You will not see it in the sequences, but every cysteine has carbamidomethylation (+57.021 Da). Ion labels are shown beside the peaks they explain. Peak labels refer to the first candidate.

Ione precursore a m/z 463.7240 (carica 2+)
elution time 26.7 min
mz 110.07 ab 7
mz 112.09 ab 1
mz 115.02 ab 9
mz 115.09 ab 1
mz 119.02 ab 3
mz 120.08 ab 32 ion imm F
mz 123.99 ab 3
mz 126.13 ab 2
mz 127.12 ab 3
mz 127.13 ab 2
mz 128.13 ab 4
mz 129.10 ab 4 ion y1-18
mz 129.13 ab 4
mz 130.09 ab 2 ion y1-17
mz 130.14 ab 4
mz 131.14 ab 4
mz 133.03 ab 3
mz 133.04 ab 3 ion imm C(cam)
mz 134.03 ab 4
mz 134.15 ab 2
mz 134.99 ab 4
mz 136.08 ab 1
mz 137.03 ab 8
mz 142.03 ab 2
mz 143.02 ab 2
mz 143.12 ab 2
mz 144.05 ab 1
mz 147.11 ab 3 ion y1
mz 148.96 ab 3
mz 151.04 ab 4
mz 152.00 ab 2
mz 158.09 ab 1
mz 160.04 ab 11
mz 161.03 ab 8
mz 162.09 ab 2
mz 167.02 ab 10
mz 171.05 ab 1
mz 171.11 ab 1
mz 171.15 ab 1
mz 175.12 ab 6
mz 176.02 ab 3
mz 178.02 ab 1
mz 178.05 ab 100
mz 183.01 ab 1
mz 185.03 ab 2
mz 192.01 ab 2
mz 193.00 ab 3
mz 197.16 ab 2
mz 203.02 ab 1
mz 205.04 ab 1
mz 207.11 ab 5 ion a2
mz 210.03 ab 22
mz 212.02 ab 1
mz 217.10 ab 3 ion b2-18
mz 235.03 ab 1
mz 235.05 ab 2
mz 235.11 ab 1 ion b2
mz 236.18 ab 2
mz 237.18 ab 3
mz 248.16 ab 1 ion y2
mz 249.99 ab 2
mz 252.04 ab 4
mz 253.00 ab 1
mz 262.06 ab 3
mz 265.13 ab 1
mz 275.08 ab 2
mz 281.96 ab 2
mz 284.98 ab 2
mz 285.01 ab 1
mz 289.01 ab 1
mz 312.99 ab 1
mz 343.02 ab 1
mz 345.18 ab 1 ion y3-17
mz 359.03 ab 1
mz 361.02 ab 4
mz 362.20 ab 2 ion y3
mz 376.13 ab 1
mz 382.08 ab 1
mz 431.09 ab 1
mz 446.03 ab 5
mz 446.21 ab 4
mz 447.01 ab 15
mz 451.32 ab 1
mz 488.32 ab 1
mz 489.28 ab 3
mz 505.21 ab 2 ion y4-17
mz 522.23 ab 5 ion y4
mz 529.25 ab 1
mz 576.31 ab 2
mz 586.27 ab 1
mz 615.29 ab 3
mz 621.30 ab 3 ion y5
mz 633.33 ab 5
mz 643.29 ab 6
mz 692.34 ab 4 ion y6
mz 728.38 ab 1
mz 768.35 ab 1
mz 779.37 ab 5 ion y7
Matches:
  FSAVCNTK (prob. 0.99)
Mods: only the fixed ones
Chemical formula: C39H63N11O13S
Precursor error: +0.7 ppm
Measured neutral mass: 925.433 Da

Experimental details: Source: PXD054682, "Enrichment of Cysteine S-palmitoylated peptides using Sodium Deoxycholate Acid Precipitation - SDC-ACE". Species in the dataset: Acyrthosiphon pisum and Mus musculus. The sample: material: tissue membrane protein fraction (pooled TMT mix of six tissues); tmt channels: kidney, heart, brain, liver, brown adipose tissue, white adipose tissue (2 replicates each), tissue mixture; extract: SDC-ACE enriched de-palmitoylated peptides; method: TMTpro labelling, high pH RP fractionation, Orbitrap Exploris 480, HCD; fraction: high pH fraction 01. The digesting enzyme was trypsin. Precursors were fragmented using HCD.